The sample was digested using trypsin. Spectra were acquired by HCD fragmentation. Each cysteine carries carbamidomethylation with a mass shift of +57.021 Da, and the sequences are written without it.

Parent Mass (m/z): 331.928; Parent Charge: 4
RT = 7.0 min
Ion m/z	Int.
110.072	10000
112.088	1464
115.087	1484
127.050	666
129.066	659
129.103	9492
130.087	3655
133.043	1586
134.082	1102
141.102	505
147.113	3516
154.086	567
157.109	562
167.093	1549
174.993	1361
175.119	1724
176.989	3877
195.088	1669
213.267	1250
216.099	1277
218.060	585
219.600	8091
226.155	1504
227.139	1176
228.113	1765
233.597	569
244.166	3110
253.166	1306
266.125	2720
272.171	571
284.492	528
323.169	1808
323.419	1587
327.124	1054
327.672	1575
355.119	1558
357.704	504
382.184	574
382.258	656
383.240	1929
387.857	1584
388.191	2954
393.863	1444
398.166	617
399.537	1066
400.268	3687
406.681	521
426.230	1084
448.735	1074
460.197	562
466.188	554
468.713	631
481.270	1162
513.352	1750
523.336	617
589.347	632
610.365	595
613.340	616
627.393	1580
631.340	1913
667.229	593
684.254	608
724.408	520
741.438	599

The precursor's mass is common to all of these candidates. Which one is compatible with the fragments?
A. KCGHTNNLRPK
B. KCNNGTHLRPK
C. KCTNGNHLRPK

(A)

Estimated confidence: very strong, 99%
Fragment matches: y1 at 147.113, y2 at 244.166, y3 at 400.268, y4 at 513.352, y5 at 627.393, y6 at 741.438, y10^3+ at 399.537, b7^2+ at 406.681, y1-H2O at 129.103, y1-NH3 at 130.087, y2-H2O at 226.155, y2-NH3 at 227.139, y3-H2O at 382.258, y3-NH3 at 383.240, y5-NH3 at 610.365, y6-NH3 at 724.408, y8-H2O^2+ at 481.270, b4-NH3 at 466.188, b4-NH3^2+ at 233.597, b7-NH3^2+ at 398.166, precursor-NH3^4+ at 327.672, CGH internal at 355.119, immonium H at 110.072, immonium R-NH3 at 112.088, immonium C(cam) at 133.043